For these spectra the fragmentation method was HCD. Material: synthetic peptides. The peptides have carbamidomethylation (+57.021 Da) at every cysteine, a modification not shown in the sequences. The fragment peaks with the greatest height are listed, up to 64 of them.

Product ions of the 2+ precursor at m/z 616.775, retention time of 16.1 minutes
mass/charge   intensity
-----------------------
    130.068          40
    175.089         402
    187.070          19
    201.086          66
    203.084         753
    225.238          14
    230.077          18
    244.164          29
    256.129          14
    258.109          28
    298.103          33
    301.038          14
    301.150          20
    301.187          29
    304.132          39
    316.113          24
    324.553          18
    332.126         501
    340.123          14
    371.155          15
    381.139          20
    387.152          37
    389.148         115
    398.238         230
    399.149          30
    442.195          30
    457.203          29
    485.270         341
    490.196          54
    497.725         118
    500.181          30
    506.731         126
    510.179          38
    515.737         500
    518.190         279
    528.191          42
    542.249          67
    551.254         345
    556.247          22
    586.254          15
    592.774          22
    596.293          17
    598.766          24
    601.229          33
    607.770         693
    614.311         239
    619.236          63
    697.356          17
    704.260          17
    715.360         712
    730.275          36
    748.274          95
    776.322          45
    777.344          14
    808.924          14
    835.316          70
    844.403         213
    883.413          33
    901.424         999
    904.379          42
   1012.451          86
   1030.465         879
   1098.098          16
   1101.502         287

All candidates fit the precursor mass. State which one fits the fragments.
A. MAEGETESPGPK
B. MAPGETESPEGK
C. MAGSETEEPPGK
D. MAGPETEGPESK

A - MAEGETESPGPK. Compare the matched b and y ions: 19 for A, 5 for B, 8 for C and 5 for D.

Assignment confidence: secure
Peak identities: {"a(2)": 175.09, "int(EG)": 187.07, "int(AE)": 201.09, "b(2)": 203.08, "y(2)": 244.16, "int(AEG)": 258.11, "int(EGE-H2O)": 298.10, "y(3)": 301.19, "a(3)": 304.13, "int(EGE)": 316.11, "b(3)": 332.13, "int(ESPG)": 371.16, "int(AEGE)": 387.15, "b(4)": 389.15, "y(4)": 398.24, "y(5)": 485.27, "a(5)": 490.20, "b(5)-H2O": 500.18, "y(10)-H2O(2+)": 506.73, "y(10)(2+)": 515.74, "b(5)": 518.19, "y(11)-H2O(2+)": 542.25, "y(11)(2+)": 551.25, "b(6)-H2O": 601.23, "precursor-H2O(2+)": 607.77, "y(6)": 614.31, "b(6)": 619.24, "y(7)": 715.36, "b(7)-H2O": 730.28, "b(7)": 748.27, "b(8)": 835.32, "y(8)": 844.40, "y(9)-H2O": 883.41, "y(9)": 901.42, "y(10)-H2O": 1012.45, "y(10)": 1030.47, "y(11)": 1101.50}